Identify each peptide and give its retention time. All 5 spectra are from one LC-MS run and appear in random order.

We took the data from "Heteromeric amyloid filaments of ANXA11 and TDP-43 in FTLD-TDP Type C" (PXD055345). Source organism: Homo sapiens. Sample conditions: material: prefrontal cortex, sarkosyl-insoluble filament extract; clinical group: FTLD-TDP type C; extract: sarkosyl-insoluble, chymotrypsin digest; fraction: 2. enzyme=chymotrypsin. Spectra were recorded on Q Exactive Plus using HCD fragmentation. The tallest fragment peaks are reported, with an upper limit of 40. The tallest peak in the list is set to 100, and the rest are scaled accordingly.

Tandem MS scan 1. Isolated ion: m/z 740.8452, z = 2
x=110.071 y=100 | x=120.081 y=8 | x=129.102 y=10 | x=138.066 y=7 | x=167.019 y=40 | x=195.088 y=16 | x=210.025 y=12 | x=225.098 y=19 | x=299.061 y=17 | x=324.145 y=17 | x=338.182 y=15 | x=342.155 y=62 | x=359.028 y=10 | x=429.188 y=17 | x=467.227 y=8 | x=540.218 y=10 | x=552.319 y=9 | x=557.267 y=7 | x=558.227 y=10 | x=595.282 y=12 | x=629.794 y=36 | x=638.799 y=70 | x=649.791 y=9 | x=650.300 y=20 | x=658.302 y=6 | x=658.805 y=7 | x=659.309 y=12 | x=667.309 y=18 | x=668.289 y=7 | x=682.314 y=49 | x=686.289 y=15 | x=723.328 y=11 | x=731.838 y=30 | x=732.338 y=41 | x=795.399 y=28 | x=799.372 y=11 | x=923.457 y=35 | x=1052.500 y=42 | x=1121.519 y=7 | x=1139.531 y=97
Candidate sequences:
* FGHSEQISQERY, 0.99
Peak annotations:
110.071: immonium H
1139.531: y9
638.799: y10++
342.155: b3
682.314: y5
1052.500: y8
732.338: precursor-H2O++ iso1
629.794: y10-H2O++
923.457: y7
731.838: precursor-H2O++
795.399: y6
650.300: b11++
225.098: int HS
667.309: y11++
429.188: b4
324.145: b3-H2O
195.088: int GH
686.289: b6
338.182: y2
595.282: y4
799.372: b7
558.227: b5
540.218: b5-H2O
120.081: immonium F
467.227: y3
1121.519: y9-H2O
658.805: y11-H2O++ iso1
658.302: y11-H2O++
Eluted at 31.1 min

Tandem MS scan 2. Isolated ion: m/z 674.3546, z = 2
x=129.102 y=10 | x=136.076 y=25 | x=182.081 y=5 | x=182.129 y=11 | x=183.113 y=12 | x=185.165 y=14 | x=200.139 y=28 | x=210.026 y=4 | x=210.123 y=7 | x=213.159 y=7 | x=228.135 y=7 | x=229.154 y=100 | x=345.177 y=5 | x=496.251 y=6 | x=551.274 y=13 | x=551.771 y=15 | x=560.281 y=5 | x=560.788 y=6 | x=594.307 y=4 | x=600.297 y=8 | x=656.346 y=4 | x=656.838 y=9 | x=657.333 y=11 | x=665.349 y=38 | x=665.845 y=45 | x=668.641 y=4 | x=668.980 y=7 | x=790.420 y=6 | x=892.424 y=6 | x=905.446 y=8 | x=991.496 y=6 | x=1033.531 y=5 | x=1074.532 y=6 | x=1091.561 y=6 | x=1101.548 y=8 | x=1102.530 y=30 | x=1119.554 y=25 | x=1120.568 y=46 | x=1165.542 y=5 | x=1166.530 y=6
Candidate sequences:
* QVSKDRYGGQPL, 0.99
Peak annotations:
229.154: y2
1120.568: y10
665.845: precursor-NH3++
665.349: precursor-H2O++
1102.530: b10-NH3
200.139: a2
1119.554: b10
136.076: immonium Y
551.771: b10-NH3++
551.274: b10-H2O++
905.446: y8
1101.548: b10-H2O
600.297: b11-NH3++
228.135: b2
210.123: b2-H2O
790.420: y7
496.251: b9++
1091.561: a10
560.788: y10++
991.496: b9
560.281: b10++
Eluted at 25.4 min

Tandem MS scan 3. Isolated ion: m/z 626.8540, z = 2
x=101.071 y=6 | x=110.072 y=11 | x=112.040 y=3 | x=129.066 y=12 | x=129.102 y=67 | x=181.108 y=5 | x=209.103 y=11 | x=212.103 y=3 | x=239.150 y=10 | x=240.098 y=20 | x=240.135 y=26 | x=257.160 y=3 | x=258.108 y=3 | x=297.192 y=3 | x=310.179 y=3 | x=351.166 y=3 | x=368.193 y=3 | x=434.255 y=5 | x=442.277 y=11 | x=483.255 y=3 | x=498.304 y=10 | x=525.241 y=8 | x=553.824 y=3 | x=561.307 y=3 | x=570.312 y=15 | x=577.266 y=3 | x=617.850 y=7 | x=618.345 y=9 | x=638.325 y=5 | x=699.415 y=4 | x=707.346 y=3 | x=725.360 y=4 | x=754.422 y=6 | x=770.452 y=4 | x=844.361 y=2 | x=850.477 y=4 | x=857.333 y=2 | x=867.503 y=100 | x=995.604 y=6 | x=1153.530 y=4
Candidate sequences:
* (+42.01)-SQKPAKEGPRL, 0.99
Peak annotations:
867.503: y8
240.098: b2-H2O
442.277: y4
498.304: y9++
618.345: precursor-NH3++
617.850: precursor-H2O++
101.071: immonium Q
995.604: y9
434.255: y8++
850.477: y8-NH3
770.452: y7
699.415: y6
257.160: int QK
297.192: int KPA
561.307: b10++
368.193: b3-H2O
553.824: y10-NH3++
258.108: b2
483.255: b4
Another precursor seems to contribute: HATSGALSPAKDC(+57.02)GSQKY, 3+, precursor 626.63. Ions: b2 209.103, y2 310.179, b6 525.241, b7 638.325, b8 725.360, y10 1153.530
Eluted at 21.0 min

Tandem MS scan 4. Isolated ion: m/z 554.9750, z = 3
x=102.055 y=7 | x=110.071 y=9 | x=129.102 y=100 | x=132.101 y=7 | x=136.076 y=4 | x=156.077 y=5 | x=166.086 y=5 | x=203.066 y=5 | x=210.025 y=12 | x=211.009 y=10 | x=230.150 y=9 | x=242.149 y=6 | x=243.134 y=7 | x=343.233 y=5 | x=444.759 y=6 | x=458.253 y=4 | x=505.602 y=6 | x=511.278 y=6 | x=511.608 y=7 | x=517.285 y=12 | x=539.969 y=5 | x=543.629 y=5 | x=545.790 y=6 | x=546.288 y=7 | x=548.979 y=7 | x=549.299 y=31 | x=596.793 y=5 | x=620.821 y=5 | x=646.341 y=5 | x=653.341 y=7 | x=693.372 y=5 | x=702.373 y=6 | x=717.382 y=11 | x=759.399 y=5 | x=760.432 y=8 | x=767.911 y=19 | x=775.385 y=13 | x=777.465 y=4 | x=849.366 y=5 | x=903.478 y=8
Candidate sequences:
* KTKISAMKEEKEQL, 0.99
Peak annotations:
549.299: precursor-NH3+++
767.911: y13++
775.385: y6
717.382: y12++
230.150: b2
760.432: b7
903.478: y7
548.979: precursor-H2O+++
653.341: y11++
132.101: y1
102.055: immonium E
243.134: y2-NH3
702.373: b12++
242.149: y2-H2O
646.341: y5
596.793: y10++
759.399: y13-NH3++
693.372: b12-H2O++
343.233: int TKI
Eluted at 22.0 min

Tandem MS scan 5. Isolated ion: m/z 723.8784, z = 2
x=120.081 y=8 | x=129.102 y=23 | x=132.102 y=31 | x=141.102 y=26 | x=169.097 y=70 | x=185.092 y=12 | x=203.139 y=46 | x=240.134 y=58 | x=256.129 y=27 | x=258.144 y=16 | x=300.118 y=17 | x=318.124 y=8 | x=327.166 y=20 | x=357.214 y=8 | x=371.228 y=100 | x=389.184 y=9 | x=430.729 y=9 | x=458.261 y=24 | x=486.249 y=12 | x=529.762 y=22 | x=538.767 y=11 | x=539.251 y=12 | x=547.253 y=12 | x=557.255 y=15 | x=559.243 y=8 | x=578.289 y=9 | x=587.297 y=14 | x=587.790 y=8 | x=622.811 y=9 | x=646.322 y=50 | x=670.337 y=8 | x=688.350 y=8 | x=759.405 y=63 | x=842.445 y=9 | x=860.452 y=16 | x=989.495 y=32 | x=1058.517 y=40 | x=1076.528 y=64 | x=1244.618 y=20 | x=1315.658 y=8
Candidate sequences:
* KEASMVITESPAAL, 0.99
Peak annotations:
371.228: y4
169.097: int PA
1076.528: b10
759.405: b7
240.134: b2-H2O
646.322: b6
203.139: y2
1058.517: b10-H2O
989.495: b9
132.102: y1
256.129: int SPA
141.102: int PA-CO
458.261: y5
529.762: b10-H2O++
327.166: int SPAA
1244.618: b12
258.144: b2
860.452: b8
587.297: y6
185.092: int SP
486.249: b9-H2O++
547.253: b5
538.767: b10++
389.184: int ASMV
430.729: b8++
622.811: b12++
842.445: b8-H2O
578.289: b11-H2O++
688.350: y7
1315.658: b13
670.337: y7-H2O
Eluted at 76.2 min